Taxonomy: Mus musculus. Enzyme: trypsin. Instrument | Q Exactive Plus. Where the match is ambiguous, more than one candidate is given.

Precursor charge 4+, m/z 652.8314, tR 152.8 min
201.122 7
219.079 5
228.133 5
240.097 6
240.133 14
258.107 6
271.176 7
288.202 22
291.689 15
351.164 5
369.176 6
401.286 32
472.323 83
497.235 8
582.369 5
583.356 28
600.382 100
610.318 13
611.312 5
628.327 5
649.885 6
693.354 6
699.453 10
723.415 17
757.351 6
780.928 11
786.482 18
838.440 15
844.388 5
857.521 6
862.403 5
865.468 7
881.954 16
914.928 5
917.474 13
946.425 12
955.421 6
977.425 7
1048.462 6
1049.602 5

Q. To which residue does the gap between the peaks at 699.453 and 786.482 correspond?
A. The two peaks differ by 87.029; this matches serine (S), residue mass 87.032.

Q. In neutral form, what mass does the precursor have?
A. The value is 2607.296 Da, the product of (m/z − 1.00728) and 4.

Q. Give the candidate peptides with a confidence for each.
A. EKEQLM(ox)ASDDFGRDLASVQALLR, almost certain, 99%

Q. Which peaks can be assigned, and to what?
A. y_2 = 288.20, y_3 = 401.29, y_4 = 472.32, y_5 = 600.38, y_6 = 699.45, y_7 = 786.48, y_8 = 857.52, y_12(2+) = 649.89, y_13(2+) = 723.42, y_14(2+) = 780.93, y_15(2+) = 838.44, y_16(2+) = 881.95, y_17(2+) = 917.47, b_5 = 628.33, b_9 = 1048.46, b_17(2+) = 955.42, y_2-NH3 = 271.18, y_5-NH3 = 583.36, b_2-H2O = 240.13, b_3-H2O = 369.18, b_4-H2O = 497.24, b_5-H2O = 610.32, b_5-NH3 = 611.31, b_6-H2O = 757.35, b_17-H2O(2+) = 946.43, M(ox)A internal = 219.08, VQ internal = 228.13, EQ-H2O internal = 240.10, EQ internal = 258.11

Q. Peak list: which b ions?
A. b5, b9 and b17.